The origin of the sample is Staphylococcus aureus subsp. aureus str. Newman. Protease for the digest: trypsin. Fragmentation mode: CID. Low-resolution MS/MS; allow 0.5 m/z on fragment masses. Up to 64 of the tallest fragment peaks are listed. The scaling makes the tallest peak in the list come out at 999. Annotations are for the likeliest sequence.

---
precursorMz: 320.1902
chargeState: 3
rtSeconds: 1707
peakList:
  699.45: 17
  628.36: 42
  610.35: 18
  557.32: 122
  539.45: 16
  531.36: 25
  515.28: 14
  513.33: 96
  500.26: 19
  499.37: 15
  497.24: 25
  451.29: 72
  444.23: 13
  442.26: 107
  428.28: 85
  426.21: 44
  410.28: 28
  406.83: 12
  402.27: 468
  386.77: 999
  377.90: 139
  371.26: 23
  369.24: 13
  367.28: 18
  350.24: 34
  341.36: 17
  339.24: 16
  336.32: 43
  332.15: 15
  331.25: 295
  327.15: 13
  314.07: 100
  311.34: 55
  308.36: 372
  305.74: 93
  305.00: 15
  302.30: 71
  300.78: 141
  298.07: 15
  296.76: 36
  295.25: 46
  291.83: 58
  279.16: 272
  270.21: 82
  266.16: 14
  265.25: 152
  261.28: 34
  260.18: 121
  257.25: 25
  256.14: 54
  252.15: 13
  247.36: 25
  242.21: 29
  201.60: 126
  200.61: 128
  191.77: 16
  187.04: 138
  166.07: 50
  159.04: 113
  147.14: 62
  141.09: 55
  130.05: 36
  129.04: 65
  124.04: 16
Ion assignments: 147.14: y1+ +K; 260.18: y2+ +I; 331.25: y3+ +A; 402.27: y4+ +A; 531.36: y5+ +E; 386.77: y7++ +KL; 451.29: y8++ +E; 187.04: b2+ +GE; 428.28: b4+ +KL; 557.32: b5+ +E; 279.16: b5++; 628.36: b6+ +A; 350.24: b7++ +A; 242.21: y2-H2O+; 513.33: y5-H2O+; 377.90: y7-H2O++; 442.26: y8-H2O++; 410.28: b4-H2O+; 270.21: b5-H2O++; 305.74: b6-H2O++; 159.04: a2+
Call: GEKLEAAIK (99%)
Mods: none | Cleavages seen: 7 of 8 | Source protein: Phosphoglycerate kinase (pgk, A6QF82) | Observed mass: 957.549 Da | Order taken from the database: K3-L4